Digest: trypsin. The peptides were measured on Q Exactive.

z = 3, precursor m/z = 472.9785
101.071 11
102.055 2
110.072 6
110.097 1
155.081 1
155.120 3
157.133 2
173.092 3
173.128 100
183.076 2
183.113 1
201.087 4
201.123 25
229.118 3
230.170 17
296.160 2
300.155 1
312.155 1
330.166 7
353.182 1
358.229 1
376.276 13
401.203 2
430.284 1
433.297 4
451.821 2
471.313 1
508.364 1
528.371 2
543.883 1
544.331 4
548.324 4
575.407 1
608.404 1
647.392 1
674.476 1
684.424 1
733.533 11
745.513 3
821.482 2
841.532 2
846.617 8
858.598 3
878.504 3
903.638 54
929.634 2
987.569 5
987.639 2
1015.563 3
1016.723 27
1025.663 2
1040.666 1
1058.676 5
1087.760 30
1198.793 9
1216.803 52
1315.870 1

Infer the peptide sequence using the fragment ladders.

The neutral mass of the precursor (m/z 472.9785, 3+) is 1415.914 Da.

The y-ion series, read from the C-terminus, with a start of 19.018 (water plus a proton):
y1 376.276: +357.258 = K(+229.16)
y2 733.533: +357.257 = K(+229.16)
y3 846.617: +113.084 = L/I
y4 903.638: +57.021 = G
y5 1016.723: +113.085 = L/I
y6 1087.760: +71.037 = A
y7 1216.803: +129.043 = E
y8 1315.870: +99.067 = V
Step from the last y ion to MH+: 101.05 = T

b-ion ladder, read starting at the N-terminus, from a single proton (1.007):
b2 201.123: +200.116 = perhaps L/I + S, or T + V (order unknown)
b3 330.166: +129.043 = E
b4 401.203: +71.037 = A

The matched sequence, TVEALGLK[TMT6plex]K[TMT6plex], has a theoretical mass of 1415.912 Da. The mass differences alone cannot distinguish L from I.

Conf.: 0.99
Labelled peaks: 376.276 y1, 733.533 y2, 846.617 y3, 903.638 y4, 1016.723 y5, 1087.760 y6, 1216.803 y7, 1315.870 y8, 201.123 b2, 330.166 b3, 401.203 b4, 1198.793 y7-H2O, 183.113 b2-H2O, 312.155 b3-H2O, 173.128 a2, 173.092 internal EA-CO, 183.076 internal EA-H2O, 201.087 internal EA, 229.118 internal VE, 300.155 internal VEA, 528.371 internal GLK[TMT6plex], 102.055 imm(E), 230.170 intact tag